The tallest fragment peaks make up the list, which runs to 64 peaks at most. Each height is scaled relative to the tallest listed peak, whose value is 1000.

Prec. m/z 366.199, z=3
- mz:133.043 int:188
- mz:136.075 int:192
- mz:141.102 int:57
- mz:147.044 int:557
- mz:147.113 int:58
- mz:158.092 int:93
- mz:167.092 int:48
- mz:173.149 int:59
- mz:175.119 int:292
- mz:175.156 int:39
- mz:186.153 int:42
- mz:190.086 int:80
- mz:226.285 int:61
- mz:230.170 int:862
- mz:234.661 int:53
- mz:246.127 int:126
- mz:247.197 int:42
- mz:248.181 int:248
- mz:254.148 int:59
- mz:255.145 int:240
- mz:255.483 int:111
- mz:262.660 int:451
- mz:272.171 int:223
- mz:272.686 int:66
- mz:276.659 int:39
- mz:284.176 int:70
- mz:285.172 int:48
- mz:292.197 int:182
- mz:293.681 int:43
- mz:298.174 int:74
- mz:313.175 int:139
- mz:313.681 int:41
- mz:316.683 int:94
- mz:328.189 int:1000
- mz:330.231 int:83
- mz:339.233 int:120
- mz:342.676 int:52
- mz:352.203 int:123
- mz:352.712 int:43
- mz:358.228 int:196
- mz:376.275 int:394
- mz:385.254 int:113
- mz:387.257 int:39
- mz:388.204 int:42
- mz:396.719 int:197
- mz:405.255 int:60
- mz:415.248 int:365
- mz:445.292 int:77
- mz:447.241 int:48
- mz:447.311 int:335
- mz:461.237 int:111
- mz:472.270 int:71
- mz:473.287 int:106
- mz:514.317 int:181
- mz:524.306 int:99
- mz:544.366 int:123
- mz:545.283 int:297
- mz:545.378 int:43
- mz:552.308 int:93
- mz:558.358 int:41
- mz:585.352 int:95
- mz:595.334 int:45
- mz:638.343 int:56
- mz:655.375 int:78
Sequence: (tmt)-QGHC(cam)LPR
How sure: confident
Lower-ranked matches: n/a
Chemical formula: C43[13C]4H78N15[15N]O12S
Monoisotopic mass: 1095.5810 Da
Share of listed intensity explained: 32%
Bonds covered: 6 of 6
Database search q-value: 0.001
Source protein: Extracellular matrix organizing protein FRAS1 (FRAS1, Q86XX4)
Location: 634-640
Neutral mass: 1095.575 Da
Fragment annotation: 133.043 -> C(cam) immonium; 158.092 -> y1-NH3; 175.119 -> y1; 230.170 -> cleaved tag; 255.145 -> y2-NH3; 272.171 -> y2; 276.659 -> b3 2+; 330.231 -> a1; 358.228 -> b1; 385.254 -> y3; 387.257 -> a2; 415.248 -> b2; 545.283 -> y4; 552.308 -> b3

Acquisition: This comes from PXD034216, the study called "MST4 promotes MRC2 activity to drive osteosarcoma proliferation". Species sampled: Homo sapiens. The protease used was trypsin. The mass spectrometer used was Orbitrap Fusion, with HCD as the fragmentation method.